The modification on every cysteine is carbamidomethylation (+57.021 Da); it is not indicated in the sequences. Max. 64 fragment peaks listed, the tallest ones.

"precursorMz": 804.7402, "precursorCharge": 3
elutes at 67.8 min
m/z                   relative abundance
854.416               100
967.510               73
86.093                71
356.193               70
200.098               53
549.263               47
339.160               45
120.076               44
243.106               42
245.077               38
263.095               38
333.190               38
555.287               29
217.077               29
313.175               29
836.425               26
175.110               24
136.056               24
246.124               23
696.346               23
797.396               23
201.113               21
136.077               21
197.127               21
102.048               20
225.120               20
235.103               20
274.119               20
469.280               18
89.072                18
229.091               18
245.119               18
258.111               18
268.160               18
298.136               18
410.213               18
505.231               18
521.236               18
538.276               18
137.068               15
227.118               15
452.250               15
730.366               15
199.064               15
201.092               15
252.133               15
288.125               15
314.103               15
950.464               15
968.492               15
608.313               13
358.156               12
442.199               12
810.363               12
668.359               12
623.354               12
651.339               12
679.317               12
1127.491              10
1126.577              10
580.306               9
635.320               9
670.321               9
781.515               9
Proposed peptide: AQINQIIFDELCLGTFSEASR
Probability correct: 99%
Modifications: only the fixed ones
Molecular formula: C105H166N28O35S
Calculated monoisotopic mass: 2411.1791 Da
Precursor error: +8.1 ppm
Backbone bonds with an ion: 11 of 20
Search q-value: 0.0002
Interpreted peaks: b2 (200.098) | y2-NH3 (245.119) | b3 (313.175) | y3 (333.190) | QIN internal (356.193) | DEL internal (358.156) | b4-NH3 (410.213) | INQI internal (469.280) | IFDE internal (505.231) | b5-NH3 (538.276) | y5 (549.263) | b5 (555.287) | b6-NH3 (651.339) | b6 (668.359) | y6-NH3 (679.317) | y6 (696.346) | y7 (797.396) | y8 (854.416) | y9-NH3 (950.464) | y9 (967.510) | y10 (1127.491)

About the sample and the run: Protein cleavage by trypsin.